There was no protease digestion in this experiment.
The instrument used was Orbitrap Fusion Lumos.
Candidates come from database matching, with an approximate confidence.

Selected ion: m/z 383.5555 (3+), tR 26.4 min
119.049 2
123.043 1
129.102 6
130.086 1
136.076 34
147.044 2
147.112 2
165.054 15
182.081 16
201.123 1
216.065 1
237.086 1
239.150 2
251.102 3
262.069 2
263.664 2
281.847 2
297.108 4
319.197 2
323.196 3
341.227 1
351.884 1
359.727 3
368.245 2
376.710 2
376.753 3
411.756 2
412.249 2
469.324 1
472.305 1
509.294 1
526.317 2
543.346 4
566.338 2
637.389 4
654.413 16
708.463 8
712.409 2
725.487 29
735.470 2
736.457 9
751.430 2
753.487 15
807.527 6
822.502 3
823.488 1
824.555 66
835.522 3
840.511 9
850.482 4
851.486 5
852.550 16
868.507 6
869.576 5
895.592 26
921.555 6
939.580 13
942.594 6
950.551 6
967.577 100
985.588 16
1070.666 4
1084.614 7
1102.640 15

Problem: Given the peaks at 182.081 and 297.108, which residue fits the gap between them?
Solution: Peak-to-peak difference 115.027; matches aspartate (D), residue mass 115.027.

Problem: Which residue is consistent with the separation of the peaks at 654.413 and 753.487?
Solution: Gap: 99.074 | Match: valine (V) | Residue mass: 99.068

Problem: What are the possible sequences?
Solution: VRNRKVVDY
Certainty: near certain

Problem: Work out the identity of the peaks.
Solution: [(182.081, "y1"), (297.108, "y2"), (526.317, "b4"), (263.664, "b4++"), (654.413, "b5"), (753.487, "b6"), (852.550, "b7"), (967.577, "b8"), (239.150, "b2-NH3"), (509.294, "b4-NH3"), (637.389, "b5-NH3"), (319.197, "b5-NH3++"), (735.470, "b6-H2O"), (736.457, "b6-NH3"), (835.522, "b7-NH3"), (950.551, "b8-NH3"), (725.487, "a6"), (824.555, "a7"), (939.580, "a8"), (136.076, "imm(Y)")]